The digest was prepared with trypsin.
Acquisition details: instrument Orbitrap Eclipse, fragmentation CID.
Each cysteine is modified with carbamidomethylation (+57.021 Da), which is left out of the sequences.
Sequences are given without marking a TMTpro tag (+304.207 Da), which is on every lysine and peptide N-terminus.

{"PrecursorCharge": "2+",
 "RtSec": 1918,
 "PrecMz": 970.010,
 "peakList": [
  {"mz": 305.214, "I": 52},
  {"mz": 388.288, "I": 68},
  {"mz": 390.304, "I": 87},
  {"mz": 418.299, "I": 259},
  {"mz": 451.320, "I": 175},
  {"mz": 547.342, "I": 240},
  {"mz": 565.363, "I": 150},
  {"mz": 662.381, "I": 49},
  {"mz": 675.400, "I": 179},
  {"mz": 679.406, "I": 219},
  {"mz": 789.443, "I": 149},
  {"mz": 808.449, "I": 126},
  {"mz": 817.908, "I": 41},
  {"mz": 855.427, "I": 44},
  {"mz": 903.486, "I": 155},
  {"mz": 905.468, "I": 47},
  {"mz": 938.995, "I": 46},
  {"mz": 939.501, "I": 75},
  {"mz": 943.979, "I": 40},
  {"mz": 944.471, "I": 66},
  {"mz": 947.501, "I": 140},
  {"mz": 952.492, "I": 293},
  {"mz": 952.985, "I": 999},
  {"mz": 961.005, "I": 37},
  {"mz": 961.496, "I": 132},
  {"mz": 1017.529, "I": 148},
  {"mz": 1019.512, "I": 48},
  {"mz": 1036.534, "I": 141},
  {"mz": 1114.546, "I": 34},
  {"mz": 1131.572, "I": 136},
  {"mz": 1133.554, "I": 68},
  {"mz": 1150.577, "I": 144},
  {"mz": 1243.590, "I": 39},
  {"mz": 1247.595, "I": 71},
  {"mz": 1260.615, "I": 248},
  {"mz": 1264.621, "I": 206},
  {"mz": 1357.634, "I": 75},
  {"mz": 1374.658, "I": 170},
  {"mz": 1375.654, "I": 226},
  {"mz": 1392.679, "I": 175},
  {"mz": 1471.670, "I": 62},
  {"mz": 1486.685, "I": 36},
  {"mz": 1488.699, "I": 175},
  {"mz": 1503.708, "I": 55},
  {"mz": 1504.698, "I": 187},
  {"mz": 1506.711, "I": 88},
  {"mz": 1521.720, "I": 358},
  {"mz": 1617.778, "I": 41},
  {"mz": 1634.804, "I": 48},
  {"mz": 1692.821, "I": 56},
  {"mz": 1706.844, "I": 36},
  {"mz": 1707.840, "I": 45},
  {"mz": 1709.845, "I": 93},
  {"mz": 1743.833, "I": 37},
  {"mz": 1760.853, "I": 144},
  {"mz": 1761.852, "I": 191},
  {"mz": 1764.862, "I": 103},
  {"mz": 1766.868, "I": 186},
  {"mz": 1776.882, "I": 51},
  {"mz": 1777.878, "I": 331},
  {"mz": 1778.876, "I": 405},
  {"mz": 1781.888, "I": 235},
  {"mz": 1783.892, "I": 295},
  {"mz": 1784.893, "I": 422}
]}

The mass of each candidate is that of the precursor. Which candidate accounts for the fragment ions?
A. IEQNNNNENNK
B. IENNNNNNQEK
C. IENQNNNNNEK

The answer is IEQNNNNENNK, option A. Matches among the b and y ions: 19 for A, 6 for B and 13 for C.

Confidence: almost certain, 99%
Fragment ions:
- y1 +K, 451.320
- y2 +N, 565.363
- y3 +N, 679.406
- y4 +E, 808.449
- y6 +NN, 1036.534
- y7 +N, 1150.577
- y8 +N, 1264.621
- y9 +Q, 1392.679
- y10 +E, 1521.720
- b1 +I, 418.299
- b2 +E, 547.342
- b3 +Q, 675.400
- b4 +N, 789.443
- b5 +N, 903.486
- b6 +N, 1017.529
- b7 +N, 1131.572
- b8 +E, 1260.615
- b9 +N, 1374.658
- b10 +N, 1488.699
- y3-NH3, 662.381
- y5-NH3, 905.468
- y6-NH3, 1019.512
- y7-NH3, 1133.554
- y8-NH3, 1247.595
- y9-NH3, 1375.654
- y10-H2O, 1503.708
- y10-NH3, 1504.698
- b7-NH3, 1114.546
- b8-NH3, 1243.590
- b9-NH3, 1357.634
- b10-NH3, 1471.670
- a1, 390.304
- p-H2O++, 961.005
- p-NH3++, 961.496
- intact tag, 305.214